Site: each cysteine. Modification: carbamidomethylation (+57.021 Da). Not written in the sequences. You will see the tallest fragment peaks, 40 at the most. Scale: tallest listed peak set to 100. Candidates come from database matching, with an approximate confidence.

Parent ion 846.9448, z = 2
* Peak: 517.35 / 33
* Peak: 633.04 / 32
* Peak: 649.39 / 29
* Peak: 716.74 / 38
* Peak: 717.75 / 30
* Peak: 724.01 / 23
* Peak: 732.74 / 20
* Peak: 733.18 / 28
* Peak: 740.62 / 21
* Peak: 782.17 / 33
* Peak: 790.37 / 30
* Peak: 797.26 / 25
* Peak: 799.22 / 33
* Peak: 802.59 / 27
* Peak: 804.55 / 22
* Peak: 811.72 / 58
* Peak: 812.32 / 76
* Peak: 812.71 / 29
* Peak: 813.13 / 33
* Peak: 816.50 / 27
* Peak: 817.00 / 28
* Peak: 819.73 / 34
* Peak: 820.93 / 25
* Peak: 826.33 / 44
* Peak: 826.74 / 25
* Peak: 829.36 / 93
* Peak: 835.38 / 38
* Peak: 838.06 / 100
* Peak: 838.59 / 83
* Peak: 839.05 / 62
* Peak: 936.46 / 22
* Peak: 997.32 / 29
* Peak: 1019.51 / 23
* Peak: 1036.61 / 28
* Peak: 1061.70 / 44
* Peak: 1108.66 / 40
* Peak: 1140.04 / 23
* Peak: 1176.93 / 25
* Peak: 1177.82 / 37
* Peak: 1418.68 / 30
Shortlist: {"LTIEEATFRDIQEK": "strong, 90%"}
Modifications: none
Calculated monoisotopic mass: 1691.8730 Da
Intensity explained: 17%
Precursor neutral mass: 1691.875 Da
Fragment assignments:
838.06,prec-H2O(2+)
1061.70,b9
517.35,y4
790.37,y13(2+)
1036.61,y8
1019.51,y8-NH3

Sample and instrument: The sample comes from Arabidopsis thaliana. Sample details: strain: Col-0; material: seedlings; time: 12 days growth; extract: Strep-Tactin affinity purification of TST-AGO1 complexes. The proteins underwent trypsin digestion. Tandem mass spectra were obtained on Orbitrap Fusion by means of CID fragmentation. Expect fragment mass errors of up to 0.5 m/z.